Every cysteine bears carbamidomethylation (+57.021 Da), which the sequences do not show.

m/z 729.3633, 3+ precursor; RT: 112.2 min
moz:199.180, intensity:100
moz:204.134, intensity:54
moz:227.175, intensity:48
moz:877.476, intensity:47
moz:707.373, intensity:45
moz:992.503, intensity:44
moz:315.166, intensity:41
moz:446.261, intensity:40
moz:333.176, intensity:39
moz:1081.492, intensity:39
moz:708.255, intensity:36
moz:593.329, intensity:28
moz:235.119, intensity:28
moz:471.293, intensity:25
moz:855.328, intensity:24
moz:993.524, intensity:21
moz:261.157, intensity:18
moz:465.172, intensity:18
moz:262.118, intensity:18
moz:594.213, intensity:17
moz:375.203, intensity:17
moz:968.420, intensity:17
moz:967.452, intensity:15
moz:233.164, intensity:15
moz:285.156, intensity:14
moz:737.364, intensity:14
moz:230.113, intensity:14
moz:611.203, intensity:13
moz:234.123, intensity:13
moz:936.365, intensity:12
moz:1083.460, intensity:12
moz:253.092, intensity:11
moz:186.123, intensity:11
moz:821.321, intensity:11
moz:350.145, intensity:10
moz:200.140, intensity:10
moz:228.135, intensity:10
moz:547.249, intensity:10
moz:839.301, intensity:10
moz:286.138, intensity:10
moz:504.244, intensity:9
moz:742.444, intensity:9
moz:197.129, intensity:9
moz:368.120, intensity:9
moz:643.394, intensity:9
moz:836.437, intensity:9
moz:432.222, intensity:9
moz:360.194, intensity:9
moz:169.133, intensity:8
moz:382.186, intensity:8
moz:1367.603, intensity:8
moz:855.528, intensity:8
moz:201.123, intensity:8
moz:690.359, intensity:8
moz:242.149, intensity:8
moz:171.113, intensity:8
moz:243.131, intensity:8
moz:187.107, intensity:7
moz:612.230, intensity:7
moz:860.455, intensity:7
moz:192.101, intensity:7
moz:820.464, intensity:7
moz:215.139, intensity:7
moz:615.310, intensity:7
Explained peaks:
y2 +GK: 204.134
y3 +E: 333.176
y4 +L: 446.261
y5 +F: 593.329
y6 +N: 707.373
y8 +GL: 877.476
y9 +D: 992.503
b2 +LL: 227.175
b4 +FP: 471.293
b8: 967.452
b9 +N: 1081.492
y2-H2O: 186.123
y2-NH3: 187.107
y3-H2O: 315.166
y8-NH3: 860.455
a2: 199.180
int GL: 171.113
int NL-CO: 200.140
int LE-CO: 215.139
int NL: 228.135
int LF-CO: 233.164
int NF-CO: 234.123
int PH: 235.119
int LE: 243.131
int HD: 253.092
int LF: 261.157
int NF: 262.118
int GLN: 285.156
int LDG: 286.138
int PHD: 350.145
int HDD: 368.120
int LNF: 375.203
int FPH: 382.186
int GLNF: 432.222
int PHDD: 465.172
int NFLE: 504.244
int PHDDE: 594.213
int PHDDEN: 708.255
Candidate: LLFPHDDENLDGLNFLEGK
Estimated confidence: confident, 99%
Calculated mass: 2185.0691 Da
Explained intensity: 76%
Backbone bonds with an ion: 11 of 18
Order not fixed by the main ion series: F3-P4, H5-E8, G12-L13, G18-K19

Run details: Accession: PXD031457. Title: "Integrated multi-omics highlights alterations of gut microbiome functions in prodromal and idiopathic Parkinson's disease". Experimental condition: organism: human gut metagenome; material: feces. Cleavage enzyme: trypsin. These spectra were measured on Q Exactive HF.